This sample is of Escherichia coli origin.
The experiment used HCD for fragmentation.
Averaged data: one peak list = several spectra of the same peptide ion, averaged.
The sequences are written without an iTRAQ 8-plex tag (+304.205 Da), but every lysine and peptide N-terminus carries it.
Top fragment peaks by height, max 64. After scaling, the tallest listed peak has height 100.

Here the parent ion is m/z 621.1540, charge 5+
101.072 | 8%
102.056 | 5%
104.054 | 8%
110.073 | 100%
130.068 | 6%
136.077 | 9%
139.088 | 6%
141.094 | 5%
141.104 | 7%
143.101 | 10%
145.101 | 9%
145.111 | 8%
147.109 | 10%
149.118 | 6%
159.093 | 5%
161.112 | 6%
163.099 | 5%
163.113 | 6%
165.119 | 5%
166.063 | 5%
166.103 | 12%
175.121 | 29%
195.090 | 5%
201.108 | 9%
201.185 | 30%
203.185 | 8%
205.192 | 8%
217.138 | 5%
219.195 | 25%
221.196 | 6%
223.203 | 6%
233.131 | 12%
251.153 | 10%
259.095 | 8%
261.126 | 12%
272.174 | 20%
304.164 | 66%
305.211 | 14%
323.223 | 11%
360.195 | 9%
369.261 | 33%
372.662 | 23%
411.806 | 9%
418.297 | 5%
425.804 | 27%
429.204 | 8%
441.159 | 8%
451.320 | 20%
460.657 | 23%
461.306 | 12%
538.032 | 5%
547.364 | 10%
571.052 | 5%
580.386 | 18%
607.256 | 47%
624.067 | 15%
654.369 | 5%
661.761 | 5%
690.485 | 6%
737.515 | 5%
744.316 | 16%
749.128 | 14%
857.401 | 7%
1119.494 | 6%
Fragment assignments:
* 175.121 = y1 +R
* 304.164 = y2 +E
* 607.256 = y5 +GMD
* 744.316 = y6 +H
* 372.662 = y6++
* 857.401 = y7 +L
* 429.204 = y7++
* 1119.494 = y9 +FD
* 737.515 = b1 +K
* 369.261 = b1++
* 425.804 = b2++ +L
* 690.485 = b4++ +PK
* 460.657 = b4+++
* 547.364 = b6+++ +PY
* 580.386 = b7+++ +V
* 624.067 = b8+++ +M
* 661.761 = b9+++ +L
* 749.128 = b11+++ +FD
* 195.090 = int(HG)
* 233.131 = int(PY-CO)
* 251.153 = int(LH)
* 261.126 = int(PY)
* 360.195 = int(PYV)
* 441.159 = int(HGMD)
* 102.056 = imm E
* 104.054 = imm M
* 110.073 = imm H
* 136.077 = imm Y
* 305.211 = intact tag
Ranked matches:
#1 KLPKPYVMLFDLHGMDER, very strong
Theoretical neutral mass: 3100.7334 Da | Intensity explained: 63% | Taxon: Escherichia coli | Order not fixed by the main ion series: P3-K4, P5-Y6, F10-D11, G14-D16